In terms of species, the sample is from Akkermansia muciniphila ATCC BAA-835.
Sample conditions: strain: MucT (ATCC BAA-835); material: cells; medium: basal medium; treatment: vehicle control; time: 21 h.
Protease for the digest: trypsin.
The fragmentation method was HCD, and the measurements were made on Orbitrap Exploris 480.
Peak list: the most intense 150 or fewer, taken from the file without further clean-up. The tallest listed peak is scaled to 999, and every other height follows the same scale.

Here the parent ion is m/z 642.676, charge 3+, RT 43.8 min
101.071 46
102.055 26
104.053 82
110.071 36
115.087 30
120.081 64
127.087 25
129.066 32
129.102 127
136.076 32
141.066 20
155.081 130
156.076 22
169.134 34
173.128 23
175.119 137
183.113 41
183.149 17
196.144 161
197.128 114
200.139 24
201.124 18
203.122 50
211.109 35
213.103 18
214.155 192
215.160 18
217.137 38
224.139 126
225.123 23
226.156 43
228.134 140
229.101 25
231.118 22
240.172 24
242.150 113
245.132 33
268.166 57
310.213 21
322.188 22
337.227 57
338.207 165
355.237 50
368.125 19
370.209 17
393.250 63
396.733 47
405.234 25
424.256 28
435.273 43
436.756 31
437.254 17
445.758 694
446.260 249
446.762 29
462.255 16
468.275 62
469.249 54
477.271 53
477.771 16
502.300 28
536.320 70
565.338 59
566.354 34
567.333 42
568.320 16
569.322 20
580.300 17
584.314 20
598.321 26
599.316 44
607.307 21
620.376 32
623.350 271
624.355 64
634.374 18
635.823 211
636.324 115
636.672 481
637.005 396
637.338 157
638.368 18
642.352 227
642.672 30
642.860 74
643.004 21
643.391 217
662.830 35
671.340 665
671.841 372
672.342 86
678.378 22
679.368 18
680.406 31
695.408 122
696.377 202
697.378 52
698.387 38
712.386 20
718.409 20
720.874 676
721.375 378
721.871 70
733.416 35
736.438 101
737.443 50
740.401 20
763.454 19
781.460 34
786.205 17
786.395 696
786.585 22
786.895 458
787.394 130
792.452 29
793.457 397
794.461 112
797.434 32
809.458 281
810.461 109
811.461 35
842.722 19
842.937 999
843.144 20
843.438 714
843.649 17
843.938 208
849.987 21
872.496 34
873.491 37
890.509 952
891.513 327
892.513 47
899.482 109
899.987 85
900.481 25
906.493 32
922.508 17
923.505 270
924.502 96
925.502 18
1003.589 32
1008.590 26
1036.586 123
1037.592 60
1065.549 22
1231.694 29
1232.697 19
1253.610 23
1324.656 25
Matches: {"QLLMVAGMERYFQIAR": "99%"}
Mods: none
Chemical formula: C86H140N24O22S2
Calculated mass: 1925.0015 Da
Organism: Akkermansia muciniphila
Measured neutral mass: 1925.006 Da
Stretches of unproven order: M8-E9, F12-A15
Labelled peaks: y1+ +R 175.119; y5+ 634.374; y6+ +Y 797.434; y7++ +R 477.271; y9++ +ME 607.307; y10++ +G 635.823; y11++ +A 671.340; y12++ +V 720.874; y13++ +M 786.395; y14++ +L 842.937; y15++ +L 899.482; b2+ +QL 242.150; b3+ +L 355.237; y8-NH3+ 1065.549; y10-NH3+ 1253.610; y11-NH3+ 1324.656; y11-NH3++ 662.830; b2-H2O+ 224.139; b2-NH3+ 225.123; b3-H2O+ 337.227; b3-NH3+ 338.207; b4-NH3+ 469.249; b5-H2O+ 567.333; b5-NH3+ 568.320; b6-H2O+ 638.368; b7-NH3+ 696.377; a1+ 101.071; a2+ 214.155; precursor-H2O+++ 636.672; precursor+++ 642.672; internal AG 129.066; internal MV-CO 203.122; internal LM-CO 217.137; internal MV 231.118; internal LM 245.132; Imm-E 102.055; Imm-M 104.053; Imm-F 120.081; Imm-Y 136.076; a2+ isotope 215.160; y7++ isotope 477.771; y10++ isotope 636.324; precursor-H2O+++ isotope 637.005; precursor-H2O+++ 2nd isotope 637.338; precursor+++ isotope 643.004; y11++ isotope 671.841; y11++ 2nd isotope 672.342; b7-NH3+ isotope 697.378; b7-NH3+ 2nd isotope 698.387; y12++ isotope 721.375; y12++ 2nd isotope 721.871; y13++ isotope 786.895; y13++ 2nd isotope 787.394; y14++ isotope 843.438; y14++ 2nd isotope 843.938; y15++ isotope 899.987
Another precursor seems to contribute: LNPKLEPMLPGLSTLFR [z=3] - b2+ 228.134; y2+ 322.188; y3+ 435.273; y4+ 536.320; y5+ 623.350; b6+ 695.408; y6+ 736.438; y7+ 793.457; y8+ 890.509; b8+ 923.505; y9+ 1003.589; b9+ 1036.586; y11+ 1231.694